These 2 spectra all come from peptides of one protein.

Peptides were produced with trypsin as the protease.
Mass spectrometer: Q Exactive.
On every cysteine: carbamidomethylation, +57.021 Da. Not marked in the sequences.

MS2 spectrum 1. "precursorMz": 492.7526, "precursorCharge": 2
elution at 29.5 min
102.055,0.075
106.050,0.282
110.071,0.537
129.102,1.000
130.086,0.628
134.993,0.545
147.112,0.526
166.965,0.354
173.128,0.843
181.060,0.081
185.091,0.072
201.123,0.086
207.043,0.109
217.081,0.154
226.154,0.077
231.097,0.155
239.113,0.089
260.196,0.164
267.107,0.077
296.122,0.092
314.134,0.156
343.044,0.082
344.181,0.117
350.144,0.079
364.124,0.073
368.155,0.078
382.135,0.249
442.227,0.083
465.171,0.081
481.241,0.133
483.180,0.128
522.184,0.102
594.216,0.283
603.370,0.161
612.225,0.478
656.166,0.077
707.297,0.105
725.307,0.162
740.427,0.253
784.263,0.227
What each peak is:
immonium E	102.055
immonium H	110.071
y1-18	129.102
y1-17	130.086
y1	147.112
a2	217.081
int(TE)	231.097
int(HT)	239.113
y2	260.196
int(EH)	267.107
int(TEL)	344.181
int(EHT-18)	350.144
b3-18	364.124
int(EHT)	368.155
b3	382.135
b4-18	465.171
int(HTEL)	481.241
b4	483.180
b5-18	594.216
y5	603.370
b5	612.225
b6-18	707.297
b6	725.307
y6	740.427
Call: DEHTELLK, secure, 99%

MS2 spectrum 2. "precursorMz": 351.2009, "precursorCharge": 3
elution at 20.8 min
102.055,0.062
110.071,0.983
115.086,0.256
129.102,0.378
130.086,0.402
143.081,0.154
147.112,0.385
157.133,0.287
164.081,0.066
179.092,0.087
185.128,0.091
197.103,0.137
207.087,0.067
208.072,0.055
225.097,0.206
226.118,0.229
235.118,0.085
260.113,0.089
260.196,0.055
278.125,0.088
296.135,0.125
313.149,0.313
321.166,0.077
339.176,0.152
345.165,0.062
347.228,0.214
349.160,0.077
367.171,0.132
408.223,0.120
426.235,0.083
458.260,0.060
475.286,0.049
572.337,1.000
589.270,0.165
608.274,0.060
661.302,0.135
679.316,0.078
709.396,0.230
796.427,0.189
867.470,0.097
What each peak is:
immonium H	110.071
int(AA-28)	115.086
y1-18	129.102
y1-17	130.086
int(AA)	143.081
y1	147.112
a2	157.133
b2	185.128
int(SH-28)	197.103
int(SH-18)	207.087
int(SH)	225.097
int(PQ)	226.118
int(HP)	235.118
y2	260.196
int(ASH-18)	278.125
int(ASH)	296.135
int(PQS)	313.149
y3	347.228
int(AASH)	367.171
int(PQSI)	426.235
y4-17	458.260
y4	475.286
y5	572.337
y6	709.396
y7	796.427
y8	867.470
Call: LAASHPQSIK, secure, 99%

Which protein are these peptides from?
Benzoyl-CoA reductase, subunit C (HMPREF9195_01437, A0AA87NRR8, Treponema medium).

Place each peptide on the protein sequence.
LAASHPQSIK (183-192), DEHTELLK (209-216).

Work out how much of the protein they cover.
5% coverage, from 18 of 382 residues.